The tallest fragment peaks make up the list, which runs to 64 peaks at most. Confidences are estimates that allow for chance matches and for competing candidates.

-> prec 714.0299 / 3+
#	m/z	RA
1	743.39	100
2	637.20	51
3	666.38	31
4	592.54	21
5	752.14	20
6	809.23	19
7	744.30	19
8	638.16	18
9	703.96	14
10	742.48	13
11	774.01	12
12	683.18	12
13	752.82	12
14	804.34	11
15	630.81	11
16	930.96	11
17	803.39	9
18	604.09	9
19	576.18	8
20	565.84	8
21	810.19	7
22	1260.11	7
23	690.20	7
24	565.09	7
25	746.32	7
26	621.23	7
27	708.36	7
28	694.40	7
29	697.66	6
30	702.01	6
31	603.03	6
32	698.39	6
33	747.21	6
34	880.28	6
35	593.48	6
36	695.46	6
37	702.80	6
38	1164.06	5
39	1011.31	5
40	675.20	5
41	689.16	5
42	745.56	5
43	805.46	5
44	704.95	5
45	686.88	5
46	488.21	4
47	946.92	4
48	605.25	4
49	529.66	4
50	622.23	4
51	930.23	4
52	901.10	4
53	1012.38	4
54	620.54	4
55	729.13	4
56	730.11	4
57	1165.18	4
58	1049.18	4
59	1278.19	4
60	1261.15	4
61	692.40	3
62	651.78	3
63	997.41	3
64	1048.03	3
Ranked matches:
1) VYNQAGIAQIAMATAPEYTK (prob. 90%)
PTMs: none | Formula: C95H150N24O30S | Monoisotopic mass: 2139.0670 Da | Error: +0.4 ppm | Intensity explained: 49% | Residues whose order the peaks leave open: V1-A5, G6-I7, A8-A11, T14-A15, P16-K20
Fragment annotation: y(5) = 637.20 | y(7) = 809.23 | y(8) = 880.28 | y(9) = 1011.31 | b(5) = 576.18 | b(7) = 746.32 | b(12)++ = 630.81 | b(13)++ = 666.38 | b(15)++ = 752.14 | y(15)-H2O++ = 774.01 | b(15)-H2O++ = 743.39 | y(18)-NH3++ or y(18)-H2O++ = 930.96 | y(5) 13C = 638.16 | y(7) 13C = 810.19 | y(9) 13C = 1012.38

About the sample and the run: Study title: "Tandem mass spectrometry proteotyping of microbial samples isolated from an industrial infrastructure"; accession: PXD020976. Microbial isolates from water of two industrial radionuclide storage pools were cultured and identified by tandem mass spectrometry proteotyping (phylopeptidomics). Each isolate proteome was analysed to determine its taxonomy, with no experimental comparison between conditions. Protein digestion was performed with trypsin. Instrument used: LTQ Orbitrap. Fragment m/z values are accurate only to about 0.5.